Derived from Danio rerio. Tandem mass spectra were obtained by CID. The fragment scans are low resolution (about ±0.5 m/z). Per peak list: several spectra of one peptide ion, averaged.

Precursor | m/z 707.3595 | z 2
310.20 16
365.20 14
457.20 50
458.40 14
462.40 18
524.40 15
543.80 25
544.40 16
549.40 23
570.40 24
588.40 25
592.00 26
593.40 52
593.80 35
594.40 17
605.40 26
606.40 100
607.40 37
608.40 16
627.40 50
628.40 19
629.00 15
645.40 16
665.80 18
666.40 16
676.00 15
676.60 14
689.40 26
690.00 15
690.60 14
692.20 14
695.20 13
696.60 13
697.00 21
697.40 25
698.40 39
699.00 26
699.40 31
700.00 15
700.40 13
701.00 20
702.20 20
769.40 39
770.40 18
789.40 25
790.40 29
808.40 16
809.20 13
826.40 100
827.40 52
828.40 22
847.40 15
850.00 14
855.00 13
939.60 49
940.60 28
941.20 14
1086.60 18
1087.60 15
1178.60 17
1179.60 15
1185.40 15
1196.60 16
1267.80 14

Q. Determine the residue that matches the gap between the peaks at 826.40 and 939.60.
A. gap=113.20; residue=leucine or isoleucine (L/I); residue mass=113.08

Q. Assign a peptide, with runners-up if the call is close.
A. EVVM[Oxidation]LGYGSMIAK
Chance of being right: 99%

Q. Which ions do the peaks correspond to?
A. 606.40 y6, 826.40 y8, 593.40 y11(2+), 827.40 y8+i, 627.40 b6-H2O, 457.20 b4-H2O, 939.60 y9, 698.40 p-H2O(2+), 769.40 y7, 607.40 y6+i, 790.40 b7-H2O, 940.60 y9+i, 588.40 b5, 543.80 y10(2+), 570.40 b5-H2O, 549.40 y5, 628.40 b6-H2O+i, 1086.60 y10, 770.40 y7+i, 462.40 y4, 1178.60 b11-H2O, 1196.60 b11, 808.40 b7, 645.40 b6, 310.20 b3-H2O, 847.40 b8-H2O, 1179.60 b11-H2O+i, 1087.60 y10+i, 1267.80 b12 or y12-NH3, 458.40 b4-H2O+i

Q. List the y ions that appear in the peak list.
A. y4, y5, y6, y7, y8, y9, y10 and y11.

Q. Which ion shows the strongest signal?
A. m/z 606.40 corresponds to y6, i.e. the last 6 residues (GSMIAK), charge 1+.

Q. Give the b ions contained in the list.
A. b5, b6, b7 and b11.